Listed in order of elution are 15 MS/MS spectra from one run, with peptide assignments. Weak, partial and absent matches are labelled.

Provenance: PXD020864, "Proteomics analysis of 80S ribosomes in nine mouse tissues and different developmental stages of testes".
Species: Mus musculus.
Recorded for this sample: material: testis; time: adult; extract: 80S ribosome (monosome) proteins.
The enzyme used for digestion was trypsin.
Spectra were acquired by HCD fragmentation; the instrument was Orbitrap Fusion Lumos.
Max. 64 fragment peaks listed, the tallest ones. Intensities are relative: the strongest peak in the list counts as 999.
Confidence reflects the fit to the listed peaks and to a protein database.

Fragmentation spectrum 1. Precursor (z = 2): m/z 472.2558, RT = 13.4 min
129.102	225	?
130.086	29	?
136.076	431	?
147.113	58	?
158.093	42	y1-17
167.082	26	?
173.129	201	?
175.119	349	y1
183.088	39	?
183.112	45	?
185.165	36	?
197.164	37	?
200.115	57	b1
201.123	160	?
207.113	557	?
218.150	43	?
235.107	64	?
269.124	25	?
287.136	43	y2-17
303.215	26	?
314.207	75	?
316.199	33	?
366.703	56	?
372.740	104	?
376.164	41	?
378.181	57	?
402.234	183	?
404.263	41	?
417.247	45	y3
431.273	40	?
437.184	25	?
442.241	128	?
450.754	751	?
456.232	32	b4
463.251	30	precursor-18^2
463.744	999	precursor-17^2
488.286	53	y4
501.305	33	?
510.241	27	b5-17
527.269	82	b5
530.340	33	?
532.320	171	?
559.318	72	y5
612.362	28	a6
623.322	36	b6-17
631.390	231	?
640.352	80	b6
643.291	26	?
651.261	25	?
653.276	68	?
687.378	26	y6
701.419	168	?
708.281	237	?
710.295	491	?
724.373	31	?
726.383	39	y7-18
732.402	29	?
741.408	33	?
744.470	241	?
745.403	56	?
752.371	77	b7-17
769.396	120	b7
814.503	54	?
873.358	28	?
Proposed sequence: (+43.01)-RGQAALER
P(correct): 75%
Other candidates: something else - 25%

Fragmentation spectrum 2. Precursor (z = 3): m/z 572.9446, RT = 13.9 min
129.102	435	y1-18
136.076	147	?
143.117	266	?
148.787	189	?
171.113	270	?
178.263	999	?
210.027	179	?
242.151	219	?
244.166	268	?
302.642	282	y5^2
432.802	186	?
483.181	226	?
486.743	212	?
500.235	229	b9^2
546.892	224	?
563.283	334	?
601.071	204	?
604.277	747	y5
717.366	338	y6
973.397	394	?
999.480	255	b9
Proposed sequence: SQKTHGC(+57.02)SILPAEC(+57.02)K as its M+1 isotope
P(correct): 60%
Other candidates: something else - 40%

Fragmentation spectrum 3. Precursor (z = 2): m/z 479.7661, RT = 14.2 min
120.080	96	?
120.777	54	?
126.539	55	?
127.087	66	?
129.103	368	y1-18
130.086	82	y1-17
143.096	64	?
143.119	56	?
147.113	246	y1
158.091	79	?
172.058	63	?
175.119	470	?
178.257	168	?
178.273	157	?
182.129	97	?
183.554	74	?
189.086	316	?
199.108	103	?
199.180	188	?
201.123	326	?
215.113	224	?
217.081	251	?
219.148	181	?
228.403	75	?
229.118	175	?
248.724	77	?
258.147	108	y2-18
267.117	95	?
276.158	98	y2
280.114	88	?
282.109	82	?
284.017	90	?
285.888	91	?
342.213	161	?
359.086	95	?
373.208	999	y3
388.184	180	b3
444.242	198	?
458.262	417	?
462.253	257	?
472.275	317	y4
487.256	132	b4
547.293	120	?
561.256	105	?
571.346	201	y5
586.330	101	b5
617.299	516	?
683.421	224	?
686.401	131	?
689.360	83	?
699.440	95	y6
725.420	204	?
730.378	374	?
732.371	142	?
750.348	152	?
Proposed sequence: (+43.01)-SEKVVPEK
P(correct): 55%
Other candidates: SEK(+43.01)VVPEK - 35%

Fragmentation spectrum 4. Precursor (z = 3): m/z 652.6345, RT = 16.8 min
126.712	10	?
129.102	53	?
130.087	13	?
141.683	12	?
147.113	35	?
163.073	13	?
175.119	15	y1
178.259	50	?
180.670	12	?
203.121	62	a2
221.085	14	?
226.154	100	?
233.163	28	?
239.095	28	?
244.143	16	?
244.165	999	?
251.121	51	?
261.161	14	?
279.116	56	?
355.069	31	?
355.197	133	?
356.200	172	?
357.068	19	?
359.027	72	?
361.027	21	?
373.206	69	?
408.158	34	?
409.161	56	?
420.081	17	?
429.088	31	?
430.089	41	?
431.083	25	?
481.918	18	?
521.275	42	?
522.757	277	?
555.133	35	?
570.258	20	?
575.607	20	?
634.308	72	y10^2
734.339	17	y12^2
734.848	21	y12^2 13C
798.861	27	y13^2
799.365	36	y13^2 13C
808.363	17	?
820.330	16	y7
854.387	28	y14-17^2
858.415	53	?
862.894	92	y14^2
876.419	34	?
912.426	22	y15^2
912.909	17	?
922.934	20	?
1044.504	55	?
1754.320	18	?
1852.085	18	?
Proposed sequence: MVQEAERYKSEDEANR as its M+1 isotope
P(correct): 90%
Other candidates: -

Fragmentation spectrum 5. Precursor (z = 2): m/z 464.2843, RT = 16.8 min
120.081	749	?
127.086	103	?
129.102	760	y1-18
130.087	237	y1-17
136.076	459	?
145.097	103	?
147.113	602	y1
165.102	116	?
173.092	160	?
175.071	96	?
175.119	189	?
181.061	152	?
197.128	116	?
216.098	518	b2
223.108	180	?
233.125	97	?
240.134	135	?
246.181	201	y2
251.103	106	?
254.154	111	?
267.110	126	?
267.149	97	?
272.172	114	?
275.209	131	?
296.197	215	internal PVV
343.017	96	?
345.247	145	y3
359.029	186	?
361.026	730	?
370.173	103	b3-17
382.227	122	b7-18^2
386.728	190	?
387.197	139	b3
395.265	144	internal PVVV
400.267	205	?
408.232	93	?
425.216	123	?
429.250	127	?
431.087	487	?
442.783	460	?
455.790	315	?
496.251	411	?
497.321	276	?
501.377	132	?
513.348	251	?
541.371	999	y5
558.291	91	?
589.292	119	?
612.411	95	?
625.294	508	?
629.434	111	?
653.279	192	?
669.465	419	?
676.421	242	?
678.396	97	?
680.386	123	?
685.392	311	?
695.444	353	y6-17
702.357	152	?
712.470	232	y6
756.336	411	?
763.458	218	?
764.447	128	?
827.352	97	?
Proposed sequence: SQK(+43.01)PVVVK
P(correct): 90%
Other candidates: -

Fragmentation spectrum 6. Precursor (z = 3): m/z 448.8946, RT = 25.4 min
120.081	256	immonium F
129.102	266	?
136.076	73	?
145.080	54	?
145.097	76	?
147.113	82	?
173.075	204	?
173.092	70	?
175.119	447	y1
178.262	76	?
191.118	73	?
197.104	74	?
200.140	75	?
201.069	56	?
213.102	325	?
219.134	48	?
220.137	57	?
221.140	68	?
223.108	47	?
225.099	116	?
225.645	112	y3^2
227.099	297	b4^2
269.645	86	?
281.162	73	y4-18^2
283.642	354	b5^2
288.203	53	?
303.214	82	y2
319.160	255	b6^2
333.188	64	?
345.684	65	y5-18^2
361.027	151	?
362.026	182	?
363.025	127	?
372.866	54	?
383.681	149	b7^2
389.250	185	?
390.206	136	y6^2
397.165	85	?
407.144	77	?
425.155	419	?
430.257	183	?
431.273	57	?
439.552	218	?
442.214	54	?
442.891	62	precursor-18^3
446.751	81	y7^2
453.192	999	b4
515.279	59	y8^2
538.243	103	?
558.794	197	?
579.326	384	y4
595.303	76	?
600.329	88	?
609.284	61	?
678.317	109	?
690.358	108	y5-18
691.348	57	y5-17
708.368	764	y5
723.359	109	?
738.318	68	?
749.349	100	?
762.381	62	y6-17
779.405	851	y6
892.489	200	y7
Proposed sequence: M(+15.99)VS(-18.01)HLAEEFKR
P(correct): 55%
Other candidates: something else - 45%

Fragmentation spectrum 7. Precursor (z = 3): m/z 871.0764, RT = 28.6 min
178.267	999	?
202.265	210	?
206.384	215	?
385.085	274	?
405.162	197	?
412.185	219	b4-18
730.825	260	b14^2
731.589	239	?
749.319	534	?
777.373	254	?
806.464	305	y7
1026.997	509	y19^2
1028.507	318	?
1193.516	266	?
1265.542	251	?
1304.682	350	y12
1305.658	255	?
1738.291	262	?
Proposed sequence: ETQAQPLDGDHNPGSQEPSYVGKR as its M+1 isotope
P(correct): 60%
Other candidates: something else - 40%

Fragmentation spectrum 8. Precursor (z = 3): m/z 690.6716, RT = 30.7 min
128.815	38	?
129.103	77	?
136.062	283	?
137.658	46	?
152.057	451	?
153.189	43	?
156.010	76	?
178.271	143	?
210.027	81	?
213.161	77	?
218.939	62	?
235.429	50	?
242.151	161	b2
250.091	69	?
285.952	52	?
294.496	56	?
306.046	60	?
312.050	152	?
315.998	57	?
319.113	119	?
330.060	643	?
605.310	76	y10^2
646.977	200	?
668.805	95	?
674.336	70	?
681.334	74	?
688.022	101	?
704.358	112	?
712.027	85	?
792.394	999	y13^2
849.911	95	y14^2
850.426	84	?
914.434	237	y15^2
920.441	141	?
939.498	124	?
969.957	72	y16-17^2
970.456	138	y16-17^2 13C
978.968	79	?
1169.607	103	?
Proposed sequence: LQEDPNYSPQRFPNAHR as its M+1 isotope
P(correct): 90%
Other candidates: -

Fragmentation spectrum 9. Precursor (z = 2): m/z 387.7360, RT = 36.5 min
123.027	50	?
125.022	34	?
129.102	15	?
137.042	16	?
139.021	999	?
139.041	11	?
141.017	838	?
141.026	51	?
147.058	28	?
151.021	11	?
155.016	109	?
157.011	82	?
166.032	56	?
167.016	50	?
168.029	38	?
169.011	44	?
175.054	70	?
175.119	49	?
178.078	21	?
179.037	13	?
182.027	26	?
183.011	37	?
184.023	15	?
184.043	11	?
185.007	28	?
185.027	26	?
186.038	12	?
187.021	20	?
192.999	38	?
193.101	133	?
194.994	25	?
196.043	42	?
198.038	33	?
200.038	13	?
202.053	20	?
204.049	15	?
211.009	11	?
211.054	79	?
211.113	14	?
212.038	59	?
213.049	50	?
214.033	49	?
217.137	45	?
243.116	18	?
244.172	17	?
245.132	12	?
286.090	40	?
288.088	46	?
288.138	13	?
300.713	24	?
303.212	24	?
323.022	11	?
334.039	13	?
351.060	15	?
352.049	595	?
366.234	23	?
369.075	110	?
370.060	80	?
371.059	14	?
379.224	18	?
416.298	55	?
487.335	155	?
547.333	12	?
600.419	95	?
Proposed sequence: no confident match

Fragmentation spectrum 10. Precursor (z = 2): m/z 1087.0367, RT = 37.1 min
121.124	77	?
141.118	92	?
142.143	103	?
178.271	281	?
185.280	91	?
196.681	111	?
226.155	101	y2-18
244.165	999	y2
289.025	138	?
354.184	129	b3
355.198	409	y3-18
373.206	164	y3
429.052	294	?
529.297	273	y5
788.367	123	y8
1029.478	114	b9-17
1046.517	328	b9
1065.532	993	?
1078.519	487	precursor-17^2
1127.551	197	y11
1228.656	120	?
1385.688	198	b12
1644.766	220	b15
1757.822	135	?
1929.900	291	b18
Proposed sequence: (+43.01)-GPRPPNQQQPIEGSDGVEPK
P(correct): 35%
Other candidates: something else - 65%

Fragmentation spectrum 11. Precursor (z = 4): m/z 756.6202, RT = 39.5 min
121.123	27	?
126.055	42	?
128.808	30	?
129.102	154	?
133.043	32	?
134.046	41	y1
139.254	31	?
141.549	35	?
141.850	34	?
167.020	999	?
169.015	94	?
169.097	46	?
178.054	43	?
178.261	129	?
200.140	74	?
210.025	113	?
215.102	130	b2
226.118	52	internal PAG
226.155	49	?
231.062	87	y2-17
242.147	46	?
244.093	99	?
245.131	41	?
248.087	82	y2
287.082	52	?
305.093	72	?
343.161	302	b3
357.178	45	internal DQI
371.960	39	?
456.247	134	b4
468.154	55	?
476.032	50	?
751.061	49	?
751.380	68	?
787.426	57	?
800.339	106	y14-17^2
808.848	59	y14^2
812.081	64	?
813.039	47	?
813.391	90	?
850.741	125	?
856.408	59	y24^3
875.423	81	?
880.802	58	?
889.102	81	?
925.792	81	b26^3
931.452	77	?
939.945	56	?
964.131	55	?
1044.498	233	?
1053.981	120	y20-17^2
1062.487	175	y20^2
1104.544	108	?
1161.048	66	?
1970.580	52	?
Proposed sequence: VDQIIMAKPAGGPKPPSGKKDWDDDQND as its M+1 isotope
P(correct): 90%
Other candidates: -

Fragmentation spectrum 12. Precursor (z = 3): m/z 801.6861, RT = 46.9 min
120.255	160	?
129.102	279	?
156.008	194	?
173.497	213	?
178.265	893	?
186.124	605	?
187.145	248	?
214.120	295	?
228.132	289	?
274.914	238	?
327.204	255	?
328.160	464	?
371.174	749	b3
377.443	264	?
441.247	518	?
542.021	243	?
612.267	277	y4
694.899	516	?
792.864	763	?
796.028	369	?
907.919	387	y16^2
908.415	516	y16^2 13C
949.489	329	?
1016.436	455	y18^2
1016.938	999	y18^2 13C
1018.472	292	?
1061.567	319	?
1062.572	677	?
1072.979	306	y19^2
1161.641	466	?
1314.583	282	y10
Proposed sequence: C(+57.02)PLGC(+57.02)GSTLAALEGEHHNC(+57.02)YR as its M+1 isotope
P(correct): 90%
Other candidates: -

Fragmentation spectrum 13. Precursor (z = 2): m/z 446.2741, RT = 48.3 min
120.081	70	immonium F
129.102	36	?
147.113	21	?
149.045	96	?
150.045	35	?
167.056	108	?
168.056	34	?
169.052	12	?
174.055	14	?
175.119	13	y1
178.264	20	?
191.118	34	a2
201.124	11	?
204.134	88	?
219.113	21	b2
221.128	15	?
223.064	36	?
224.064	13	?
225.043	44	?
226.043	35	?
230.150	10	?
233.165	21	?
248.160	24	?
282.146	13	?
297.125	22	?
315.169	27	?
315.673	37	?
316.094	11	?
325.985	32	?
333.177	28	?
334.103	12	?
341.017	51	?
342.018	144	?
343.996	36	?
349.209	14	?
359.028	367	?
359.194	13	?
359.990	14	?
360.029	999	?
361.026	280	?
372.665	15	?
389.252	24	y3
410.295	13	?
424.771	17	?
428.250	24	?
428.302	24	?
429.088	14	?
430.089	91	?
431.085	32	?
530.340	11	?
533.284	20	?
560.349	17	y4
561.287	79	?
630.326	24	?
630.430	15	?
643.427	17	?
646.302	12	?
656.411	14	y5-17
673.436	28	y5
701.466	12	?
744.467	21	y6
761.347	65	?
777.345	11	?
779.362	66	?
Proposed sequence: FALK(+43.01)TLR
P(correct): 40%
Other candidates: something else - 60%

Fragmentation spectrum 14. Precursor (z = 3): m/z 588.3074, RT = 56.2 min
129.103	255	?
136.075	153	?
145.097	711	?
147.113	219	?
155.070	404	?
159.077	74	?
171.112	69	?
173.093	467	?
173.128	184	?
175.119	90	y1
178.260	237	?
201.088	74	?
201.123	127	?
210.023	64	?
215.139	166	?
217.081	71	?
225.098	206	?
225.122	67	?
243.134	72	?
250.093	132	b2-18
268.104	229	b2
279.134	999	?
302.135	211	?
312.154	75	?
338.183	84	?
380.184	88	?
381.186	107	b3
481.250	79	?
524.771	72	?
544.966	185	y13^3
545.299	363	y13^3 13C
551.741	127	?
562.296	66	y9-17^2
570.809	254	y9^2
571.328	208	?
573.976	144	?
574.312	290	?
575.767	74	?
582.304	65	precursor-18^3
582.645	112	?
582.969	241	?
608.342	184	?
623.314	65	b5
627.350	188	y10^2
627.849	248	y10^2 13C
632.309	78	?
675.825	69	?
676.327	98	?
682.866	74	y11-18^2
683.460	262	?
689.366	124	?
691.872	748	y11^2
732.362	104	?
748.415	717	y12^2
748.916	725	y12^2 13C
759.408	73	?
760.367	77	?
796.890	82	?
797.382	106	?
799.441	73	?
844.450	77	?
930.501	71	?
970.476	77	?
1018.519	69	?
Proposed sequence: (+43.01)-SHLELPLEENLNRR
P(correct): 35%
Other candidates: something else - 65%

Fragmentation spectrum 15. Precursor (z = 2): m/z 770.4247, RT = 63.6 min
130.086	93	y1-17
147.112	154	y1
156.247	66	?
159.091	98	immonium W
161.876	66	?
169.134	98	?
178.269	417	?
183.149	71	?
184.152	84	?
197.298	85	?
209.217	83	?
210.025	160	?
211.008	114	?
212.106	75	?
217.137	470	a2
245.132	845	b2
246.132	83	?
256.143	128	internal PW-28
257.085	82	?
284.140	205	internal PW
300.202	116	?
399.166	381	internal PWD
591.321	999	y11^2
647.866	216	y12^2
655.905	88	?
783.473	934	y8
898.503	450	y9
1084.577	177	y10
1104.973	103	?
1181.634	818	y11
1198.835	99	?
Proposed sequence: IMLPWDPSGKIGPK as its M+1 isotope
P(correct): 90%
Other candidates: -